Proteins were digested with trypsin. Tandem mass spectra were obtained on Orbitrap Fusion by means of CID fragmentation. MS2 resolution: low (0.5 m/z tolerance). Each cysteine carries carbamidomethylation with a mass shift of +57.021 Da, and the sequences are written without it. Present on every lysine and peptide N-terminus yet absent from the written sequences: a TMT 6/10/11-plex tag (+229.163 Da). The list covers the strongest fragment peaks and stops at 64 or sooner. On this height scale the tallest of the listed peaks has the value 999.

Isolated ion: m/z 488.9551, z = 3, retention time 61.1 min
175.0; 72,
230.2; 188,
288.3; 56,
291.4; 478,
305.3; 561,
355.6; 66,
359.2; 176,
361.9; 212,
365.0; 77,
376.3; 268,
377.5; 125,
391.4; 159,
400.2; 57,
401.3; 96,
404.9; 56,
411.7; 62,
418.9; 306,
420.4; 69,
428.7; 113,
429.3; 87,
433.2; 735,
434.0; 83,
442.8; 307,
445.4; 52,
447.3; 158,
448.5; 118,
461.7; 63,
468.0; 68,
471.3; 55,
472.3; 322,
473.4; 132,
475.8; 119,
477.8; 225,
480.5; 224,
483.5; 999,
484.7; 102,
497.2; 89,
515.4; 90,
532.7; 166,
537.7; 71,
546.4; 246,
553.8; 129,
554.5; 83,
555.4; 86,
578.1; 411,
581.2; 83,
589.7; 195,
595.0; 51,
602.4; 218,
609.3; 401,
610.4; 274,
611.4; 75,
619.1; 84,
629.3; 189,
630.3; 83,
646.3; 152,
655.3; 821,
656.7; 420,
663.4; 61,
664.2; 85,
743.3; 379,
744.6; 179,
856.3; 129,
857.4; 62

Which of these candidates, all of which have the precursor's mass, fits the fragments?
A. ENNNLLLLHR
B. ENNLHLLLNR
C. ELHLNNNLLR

Answer C: ELHLNNNLLR. Matches (b and y ions) = 6 for A, 10 for B and 20 for C.

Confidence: near certain
Peak annotations: 175.0 [y1+] | 288.3 [y2+] | 305.3 [b3++] | 359.2 [b1+] | 361.9 [b4++] | 401.3 [y3+] | 418.9 [b5++] | 428.7 [y7++] | 472.3 [b2+] | 473.4 [b2+ isotope] | 475.8 [b6++] | 497.2 [y8++] | 515.4 [y4+] | 532.7 [b7++] | 553.8 [y9++] | 609.3 [b3+] | 629.3 [y5+] | 630.3 [y5+ isotope] | 743.3 [y6+] | 856.3 [y7+] | 857.4 [y7+ isotope]